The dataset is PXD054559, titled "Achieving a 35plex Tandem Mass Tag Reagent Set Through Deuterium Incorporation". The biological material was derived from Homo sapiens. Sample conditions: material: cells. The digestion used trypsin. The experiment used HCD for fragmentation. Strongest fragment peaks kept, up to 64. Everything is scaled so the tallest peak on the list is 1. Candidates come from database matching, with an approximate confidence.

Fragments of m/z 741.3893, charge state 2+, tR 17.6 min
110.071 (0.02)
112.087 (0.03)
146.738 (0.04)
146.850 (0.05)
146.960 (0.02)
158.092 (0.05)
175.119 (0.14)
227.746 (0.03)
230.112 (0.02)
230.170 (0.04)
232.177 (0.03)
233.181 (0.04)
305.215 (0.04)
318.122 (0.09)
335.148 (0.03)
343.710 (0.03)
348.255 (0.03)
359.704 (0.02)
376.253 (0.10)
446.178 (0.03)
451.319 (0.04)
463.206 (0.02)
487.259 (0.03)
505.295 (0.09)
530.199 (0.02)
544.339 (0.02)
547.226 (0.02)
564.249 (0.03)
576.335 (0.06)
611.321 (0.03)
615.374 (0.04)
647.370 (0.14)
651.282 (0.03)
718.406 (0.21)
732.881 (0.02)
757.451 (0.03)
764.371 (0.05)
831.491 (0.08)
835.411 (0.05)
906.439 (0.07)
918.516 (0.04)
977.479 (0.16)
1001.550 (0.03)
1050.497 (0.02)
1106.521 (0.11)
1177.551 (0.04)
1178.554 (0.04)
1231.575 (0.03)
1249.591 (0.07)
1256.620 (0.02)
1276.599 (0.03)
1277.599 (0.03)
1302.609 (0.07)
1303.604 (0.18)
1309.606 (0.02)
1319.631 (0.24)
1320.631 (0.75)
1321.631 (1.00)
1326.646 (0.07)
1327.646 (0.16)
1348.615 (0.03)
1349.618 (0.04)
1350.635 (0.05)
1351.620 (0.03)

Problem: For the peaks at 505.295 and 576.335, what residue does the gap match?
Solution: The residue matching the gap of 71.040 is alanine (A), residue mass 71.037.

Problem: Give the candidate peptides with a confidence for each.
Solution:
1. (+304.21)-AEAAALSTQC(+57.02)R	99%

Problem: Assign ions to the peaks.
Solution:
112.087,immonium R-NH3
158.092,y1-NH3
175.119,y1
305.215,whole tag
318.122,y2-NH3
335.148,y2
348.255,a1
376.253,b1
446.178,y3-NH3
463.206,y3
505.295,b2
547.226,y4-NH3
564.249,y4
576.335,b3
647.370,b4
651.282,y5
718.406,b5
732.881,parent-NH3^2+
764.371,y6
831.491,b6
835.411,y7
906.439,y8
918.516,b7
977.479,y9
1001.550,b8-H2O
1106.521,y10

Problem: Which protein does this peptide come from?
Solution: Epithelial splicing regulatory protein 2 (ESRP2, Q9H6T0), residues 77 to 87.